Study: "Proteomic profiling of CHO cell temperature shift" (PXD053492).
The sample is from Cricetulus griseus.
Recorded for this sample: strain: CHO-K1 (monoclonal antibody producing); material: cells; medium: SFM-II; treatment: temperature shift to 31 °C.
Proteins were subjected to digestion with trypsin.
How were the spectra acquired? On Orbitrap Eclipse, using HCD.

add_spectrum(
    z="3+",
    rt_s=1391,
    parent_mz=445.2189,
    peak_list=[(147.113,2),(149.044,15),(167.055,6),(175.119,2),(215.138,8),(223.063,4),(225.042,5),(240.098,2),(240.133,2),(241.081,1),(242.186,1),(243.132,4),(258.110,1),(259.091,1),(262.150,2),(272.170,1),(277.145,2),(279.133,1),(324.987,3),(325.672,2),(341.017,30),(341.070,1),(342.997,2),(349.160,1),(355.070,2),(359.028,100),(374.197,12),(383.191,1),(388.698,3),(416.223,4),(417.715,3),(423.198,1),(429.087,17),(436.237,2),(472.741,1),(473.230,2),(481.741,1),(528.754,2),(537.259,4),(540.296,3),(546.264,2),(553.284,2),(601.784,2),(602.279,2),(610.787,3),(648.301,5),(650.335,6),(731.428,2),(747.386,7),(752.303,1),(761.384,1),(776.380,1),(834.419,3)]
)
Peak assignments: 175.119 -> y1+, 272.170 -> y2+, 416.223 -> y4+, 553.284 -> y5+, 277.145 -> y5++, 650.335 -> y6+, 325.672 -> y6++, 747.386 -> y7+, 374.197 -> y7++, 834.419 -> y8+, 417.715 -> y8++, 481.741 -> y9++, 546.264 -> y10++, 610.787 -> y11++, 243.132 -> b2+, 472.741 -> y9-H2O++, 473.230 -> y9-NH3++, 537.259 -> y10-H2O++, 601.784 -> y11-H2O++, 215.138 -> a2+
Ranking:
1) LEEQSPPHGSPR, secure, 99%
Formula: C56H88N18O20
Monoisotopic mass: 1332.6422 Da
Mass error: -5.5 ppm
Matched intensity: 24%
Backbone bonds with an ion: 10 of 11
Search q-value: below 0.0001
Protein match: Evolutionarily conserved signaling intermediate in Toll pathway, mitochondrial (Ecsit, A0A9J7GY04)
Organism: Cricetulus griseus